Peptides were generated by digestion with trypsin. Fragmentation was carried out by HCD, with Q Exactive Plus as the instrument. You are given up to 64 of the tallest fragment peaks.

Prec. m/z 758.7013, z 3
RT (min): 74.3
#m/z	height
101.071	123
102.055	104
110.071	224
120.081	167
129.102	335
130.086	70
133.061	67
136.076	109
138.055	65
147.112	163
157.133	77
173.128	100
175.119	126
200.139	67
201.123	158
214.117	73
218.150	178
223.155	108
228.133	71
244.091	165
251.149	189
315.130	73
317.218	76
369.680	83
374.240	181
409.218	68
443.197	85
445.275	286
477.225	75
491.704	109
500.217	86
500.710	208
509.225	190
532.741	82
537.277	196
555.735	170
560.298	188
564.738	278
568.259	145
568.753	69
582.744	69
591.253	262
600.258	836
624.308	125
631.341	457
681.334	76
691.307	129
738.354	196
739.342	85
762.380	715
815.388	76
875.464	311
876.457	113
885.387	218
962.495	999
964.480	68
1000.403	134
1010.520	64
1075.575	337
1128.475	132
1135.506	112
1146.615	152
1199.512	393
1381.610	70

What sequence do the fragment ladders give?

Converting the precursor at m/z 758.7013 (3+) to neutral mass gives 2273.082 Da.

y series, reading in from the C-terminus, initial value water plus a proton (19.018):
y1 147.112: +128.094 = K
y2 218.150: +71.038 = A
y3 317.218: +99.068 = V
y4 374.240: +57.022 = G
y5 445.275: +71.035 = A
y6 560.298: +115.023 = D
y7 631.341: +71.043 = A
y8 762.380: +131.039 = M
y9 875.464: +113.084 = L/I
y10 962.495: +87.031 = S
y11 1075.575: +113.080 = L/I
y12 1146.615: +71.040 = A
Gap from the last y ion to MH+: 1127.47 = an open gap

b series, N-terminal residue first, counted from a proton (1.007):
b2 251.149: +250.142 = a gap that fits H + L/I (order open)
b4 409.218: +158.069 = a gap that fits A + S, or G + T (order open)
b5 537.277: +128.059 = Q
b6 624.308: +87.031 = S
b7 681.334: +57.026 = G
b8 738.354: +57.020 = G
b9 885.387: +147.033 = M(+15.99)
b10 1000.403: +115.016 = D
b11 1128.475: +128.072 = Q
b12 1199.512: +71.037 = A

Putting the steps together: (250.142 Da)(158.069 Da)QSGGM(+15.99)DQALSLMADAGVAK. This is not a full sequence. Any L could be I.

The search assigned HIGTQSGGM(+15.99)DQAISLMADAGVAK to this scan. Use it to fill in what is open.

- HI: calculated 250.143, observed 250.142
- GT: calculated 158.069, observed 158.069
The peptide's calculated mass is 2273.078 Da.

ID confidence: firm
Peak labels: y10 (962.495); b12++ (600.258); y8 (762.380); y7 (631.341); b12 (1199.512); y11 (1075.575); y1-H2O (129.102); y9 (875.464); y5 (445.275); b11++ (564.738); b12-H2O++ (591.253); imm. H (110.071); b9 (885.387); b10++ (500.710); b8 (738.354); b5 (537.277); b2 (251.149); y6 (560.298); y4 (374.240); y2 (218.150); b11-H2O++ (555.735); internal-DQ (244.091); y1 (147.112); y2-NH3 (201.123); y12 (1146.615); b10 (1000.403); b11 (1128.475); b14-H2O++ (691.307); b6 (624.308); imm. Q (101.071); b12-CH4SO (1135.506); b10-H2O++ (491.704); a2 (223.155); b9++ (443.197); b8++ (369.680); y3 (317.218); b7 (681.334); internal-DQA (315.130); internal-AGV (228.133); b14-H2O (1381.610); y1-NH3 (130.086); b4 (409.218); y2-H2O (200.139)